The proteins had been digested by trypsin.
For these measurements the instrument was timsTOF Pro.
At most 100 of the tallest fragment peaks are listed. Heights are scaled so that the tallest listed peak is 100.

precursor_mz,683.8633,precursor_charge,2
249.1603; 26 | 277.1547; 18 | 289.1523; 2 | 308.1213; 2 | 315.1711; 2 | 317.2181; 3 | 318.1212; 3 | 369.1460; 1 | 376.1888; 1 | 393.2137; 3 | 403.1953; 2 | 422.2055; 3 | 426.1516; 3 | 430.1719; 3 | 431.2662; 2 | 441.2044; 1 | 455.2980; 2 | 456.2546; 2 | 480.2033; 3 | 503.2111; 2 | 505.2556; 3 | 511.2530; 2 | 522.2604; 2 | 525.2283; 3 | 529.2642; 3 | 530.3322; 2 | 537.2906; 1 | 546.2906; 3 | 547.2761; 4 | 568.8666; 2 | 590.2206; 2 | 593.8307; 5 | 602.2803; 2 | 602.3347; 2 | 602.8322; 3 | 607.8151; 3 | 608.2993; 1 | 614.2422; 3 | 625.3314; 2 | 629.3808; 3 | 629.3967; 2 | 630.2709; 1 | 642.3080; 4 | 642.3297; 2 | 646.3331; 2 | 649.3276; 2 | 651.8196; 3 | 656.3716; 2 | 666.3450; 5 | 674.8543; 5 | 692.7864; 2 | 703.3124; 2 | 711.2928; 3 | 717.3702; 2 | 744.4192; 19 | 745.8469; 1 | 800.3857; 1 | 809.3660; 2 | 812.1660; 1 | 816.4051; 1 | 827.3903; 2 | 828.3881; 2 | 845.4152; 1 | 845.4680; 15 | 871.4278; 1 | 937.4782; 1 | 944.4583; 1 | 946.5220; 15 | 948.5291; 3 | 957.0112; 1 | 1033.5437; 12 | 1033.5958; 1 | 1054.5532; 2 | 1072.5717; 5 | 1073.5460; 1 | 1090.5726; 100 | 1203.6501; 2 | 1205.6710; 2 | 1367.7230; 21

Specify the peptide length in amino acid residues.
The peptide is 13 residues long.

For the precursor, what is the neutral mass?
Evaluating 2 × (m/z − 1.00728) gives 1365.712 Da.

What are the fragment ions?
- 317.2181: y3 +AVK
- 431.2662: y4 +N
- 530.3322: y5 +V
- 629.3967: y6 +V
- 744.4192: y7 +D
- 845.4680: y8 +T
- 946.5220: y9 +T
- 1033.5437: y10 +S
- 1090.5726: y11 +G
- 1203.6501: y12 +I
- 602.3347: y12^2
- 277.1547: b2 +YI
- 522.2604: b5 +GST
- 1072.5717: y11-18
- 1073.5460: y11-17
- 593.8307: y12-17^2
- 403.1953: b4-18
- 249.1603: a2
- 674.8543: precursor-18^2

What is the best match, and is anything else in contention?
  YIGSTTDVVNAVK (secure)